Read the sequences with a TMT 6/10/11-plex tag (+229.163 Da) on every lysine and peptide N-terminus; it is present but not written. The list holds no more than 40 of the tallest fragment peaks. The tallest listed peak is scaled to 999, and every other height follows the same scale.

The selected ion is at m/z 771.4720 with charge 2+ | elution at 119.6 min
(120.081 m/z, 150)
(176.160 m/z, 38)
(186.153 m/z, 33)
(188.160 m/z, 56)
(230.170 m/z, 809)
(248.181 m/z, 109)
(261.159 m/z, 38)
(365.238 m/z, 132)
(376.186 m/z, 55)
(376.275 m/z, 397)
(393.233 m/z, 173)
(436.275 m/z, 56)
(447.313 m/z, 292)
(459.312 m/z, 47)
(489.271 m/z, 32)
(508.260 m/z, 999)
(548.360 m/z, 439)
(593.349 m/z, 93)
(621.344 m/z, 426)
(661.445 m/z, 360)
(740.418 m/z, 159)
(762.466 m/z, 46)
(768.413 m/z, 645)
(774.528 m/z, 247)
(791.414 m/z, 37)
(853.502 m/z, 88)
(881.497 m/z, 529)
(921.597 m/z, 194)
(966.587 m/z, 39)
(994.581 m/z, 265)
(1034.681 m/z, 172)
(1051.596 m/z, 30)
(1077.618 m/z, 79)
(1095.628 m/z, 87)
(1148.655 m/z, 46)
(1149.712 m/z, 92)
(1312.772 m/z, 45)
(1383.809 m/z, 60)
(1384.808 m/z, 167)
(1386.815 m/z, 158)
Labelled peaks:
* 376.275 = y1+ +K
* 447.313 = y2+ +A
* 548.360 = y3+ +T
* 661.445 = y4+ +L
* 774.528 = y5+ +L
* 921.597 = y6+ +F
* 1034.681 = y7+ +L
* 1149.712 = y8+ +D
* 393.233 = b1+ +Y
* 508.260 = b2+ +D
* 621.344 = b3+ +L
* 768.413 = b4+ +F
* 881.497 = b5+ +L
* 994.581 = b6+ +L
* 1095.628 = b7+ +T
* 1077.618 = b7-H2O+
* 1148.655 = b8-H2O+
* 365.238 = a1+
* 593.349 = a3+
* 740.418 = a4+
* 853.502 = a5+
* 966.587 = a6+
* 762.466 = parent-H2O++
* 261.159 = int(LF)
* 376.186 = int(DLF)
* 489.271 = int(DLFL)
* 120.081 = immonium F
* 230.170 = whole tag
Interpretation: YDLFLLTAK
Conf.: 99%
Modified residues: only the fixed ones; Formula: C69[13C]8H122N12[15N]2O18; Share of listed intensity explained: 89%; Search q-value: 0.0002; Measured neutral mass: 1540.929 Da; Stretches of unproven order: none

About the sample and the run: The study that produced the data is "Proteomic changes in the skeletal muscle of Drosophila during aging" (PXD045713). Material from Drosophila melanogaster was analysed. Sample conditions: run type: fraction series; strain: w1118; material: thorax (skeletal muscle), male; mixed conditions: age 1 week and 8 weeks; fraction: 14. The proteins were cleaved with trypsin. Fragmentation by HCD; spectra measured on Orbitrap Fusion.